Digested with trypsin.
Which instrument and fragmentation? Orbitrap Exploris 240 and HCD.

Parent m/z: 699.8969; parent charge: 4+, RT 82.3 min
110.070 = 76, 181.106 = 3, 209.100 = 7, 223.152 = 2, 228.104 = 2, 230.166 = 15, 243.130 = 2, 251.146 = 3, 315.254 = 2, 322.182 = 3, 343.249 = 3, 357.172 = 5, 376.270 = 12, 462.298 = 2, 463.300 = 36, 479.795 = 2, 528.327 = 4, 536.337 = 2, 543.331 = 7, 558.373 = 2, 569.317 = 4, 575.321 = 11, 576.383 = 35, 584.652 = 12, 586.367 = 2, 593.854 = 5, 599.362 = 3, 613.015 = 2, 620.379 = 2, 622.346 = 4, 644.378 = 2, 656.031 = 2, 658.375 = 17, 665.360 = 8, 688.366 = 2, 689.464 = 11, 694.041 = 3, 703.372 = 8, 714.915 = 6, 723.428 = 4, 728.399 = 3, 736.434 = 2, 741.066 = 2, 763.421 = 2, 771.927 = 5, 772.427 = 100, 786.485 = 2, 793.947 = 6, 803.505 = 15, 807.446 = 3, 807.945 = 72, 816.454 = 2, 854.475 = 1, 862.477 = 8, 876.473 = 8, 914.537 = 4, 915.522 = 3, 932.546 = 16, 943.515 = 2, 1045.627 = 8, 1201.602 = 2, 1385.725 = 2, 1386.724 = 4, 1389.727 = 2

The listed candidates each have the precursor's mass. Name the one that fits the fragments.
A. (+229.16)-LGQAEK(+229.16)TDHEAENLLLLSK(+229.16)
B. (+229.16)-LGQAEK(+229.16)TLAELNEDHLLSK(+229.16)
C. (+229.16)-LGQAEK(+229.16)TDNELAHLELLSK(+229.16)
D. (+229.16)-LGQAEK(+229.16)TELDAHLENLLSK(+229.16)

(+229.16)-LGQAEK(+229.16)TELDAHLENLLSK(+229.16) (D). A count of matched b and y ions gives 11 for A, 11 for B, 11 for C and 22 for D.

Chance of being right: 99%
Peaks accounted for: 110.07 -> Imm-H; 181.11 -> int. AH-28; 209.10 -> int. AH; 223.15 -> y2-18^2; 230.17 -> tag ion; 243.13 -> int. EL; 251.15 -> int. HL; 315.25 -> a1; 322.18 -> int. AHL; 343.25 -> b1; 357.17 -> int. LEN; 376.27 -> y1; 463.30 -> y2; 528.33 -> b3; 543.33 -> b6^2; 558.37 -> y3-18; 576.38 -> y3; 584.65 -> b12^3; 593.85 -> b7^2; 599.36 -> b4; 622.35 -> b13^3; 658.38 -> b8^2; 665.36 -> b14^3; 689.46 -> y4; 703.37 -> b15^3; 714.92 -> b9^2; 728.40 -> b5; 741.07 -> b16^3; 763.42 -> b10-18^2; 772.43 -> b10^2; 786.49 -> y5-17; 803.51 -> y5; 807.95 -> b11^2; 876.47 -> b12^2; 914.54 -> y6-18; 915.52 -> y6-17; 932.55 -> y6; 1045.63 -> y7